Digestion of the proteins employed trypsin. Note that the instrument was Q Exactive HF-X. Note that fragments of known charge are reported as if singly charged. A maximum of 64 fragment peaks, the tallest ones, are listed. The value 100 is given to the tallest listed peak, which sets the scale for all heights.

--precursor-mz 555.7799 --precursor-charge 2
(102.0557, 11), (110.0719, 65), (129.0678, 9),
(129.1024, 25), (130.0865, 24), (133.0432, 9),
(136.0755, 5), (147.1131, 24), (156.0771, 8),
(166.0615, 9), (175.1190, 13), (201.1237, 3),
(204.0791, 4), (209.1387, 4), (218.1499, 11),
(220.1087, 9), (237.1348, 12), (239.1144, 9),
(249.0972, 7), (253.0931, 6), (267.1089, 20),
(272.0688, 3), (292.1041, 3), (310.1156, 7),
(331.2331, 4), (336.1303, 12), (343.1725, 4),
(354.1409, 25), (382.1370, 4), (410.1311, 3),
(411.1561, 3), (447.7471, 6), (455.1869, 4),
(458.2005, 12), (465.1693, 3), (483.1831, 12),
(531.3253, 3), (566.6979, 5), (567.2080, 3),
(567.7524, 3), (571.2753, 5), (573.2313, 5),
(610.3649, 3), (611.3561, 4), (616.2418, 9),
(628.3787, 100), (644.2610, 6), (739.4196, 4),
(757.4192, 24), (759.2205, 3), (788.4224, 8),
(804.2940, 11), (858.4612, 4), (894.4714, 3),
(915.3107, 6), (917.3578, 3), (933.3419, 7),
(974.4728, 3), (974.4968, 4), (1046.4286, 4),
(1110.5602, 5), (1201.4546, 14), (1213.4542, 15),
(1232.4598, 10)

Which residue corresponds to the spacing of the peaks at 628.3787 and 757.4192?
Between the peaks lies a gap of 129.0405, matching glutamate (E), for which the residue mass is 129.0426.

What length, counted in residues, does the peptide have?
It contains 10 residues.

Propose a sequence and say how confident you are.
- TDHEPSGIVR: 99%

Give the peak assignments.
175.12 = y1, 531.33 = y5, 628.38 = y6, 757.42 = y7, 894.47 = y8, 447.75 = y8(2+), 354.14 = b3, 483.18 = b4, 610.36 = y6-H2O, 611.36 = y6-NH3, 336.13 = b3-H2O, 465.17 = b4-H2O, 455.19 = a4, 1110.56 = p, 239.11 = internal-HE-CO, 249.10 = internal-HE-H2O, 253.09 = internal-DH, 267.11 = internal-HE, 382.14 = internal-DHE, 102.06 = imm(E), 110.07 = imm(H)

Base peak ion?
The ion y6 accounts for m/z 628.3787: the last 6 residues (PSGIVR), charge 1+.

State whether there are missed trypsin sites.
None were missed.

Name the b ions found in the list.
b3 and b4.

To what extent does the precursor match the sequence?
theoretical_mz=555.7805; error=-1.2 ppm.